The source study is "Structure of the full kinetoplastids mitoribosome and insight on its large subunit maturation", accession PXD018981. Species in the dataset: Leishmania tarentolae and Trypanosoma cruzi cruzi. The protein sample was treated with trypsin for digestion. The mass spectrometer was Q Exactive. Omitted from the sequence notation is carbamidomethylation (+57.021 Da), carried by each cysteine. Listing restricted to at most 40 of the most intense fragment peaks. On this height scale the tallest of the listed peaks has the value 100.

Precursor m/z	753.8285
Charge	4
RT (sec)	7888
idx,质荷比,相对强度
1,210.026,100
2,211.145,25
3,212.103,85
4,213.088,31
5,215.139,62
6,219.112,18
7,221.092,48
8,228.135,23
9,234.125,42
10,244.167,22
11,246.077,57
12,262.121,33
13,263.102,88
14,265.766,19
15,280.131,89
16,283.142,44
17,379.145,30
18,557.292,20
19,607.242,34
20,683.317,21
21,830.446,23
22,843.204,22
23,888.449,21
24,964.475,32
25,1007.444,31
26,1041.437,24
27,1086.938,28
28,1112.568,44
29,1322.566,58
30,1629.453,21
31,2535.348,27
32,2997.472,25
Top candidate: TCHAHPTMSEAVKEACMACFAQTINF, 60%
Measured neutral mass: 3011.285 Da
Fragment ions:
280.131	y2
607.242	b5
1322.566	b12
1086.938	b19++
262.121	y2-H2O
263.102	y2-NH3
379.145	int ACF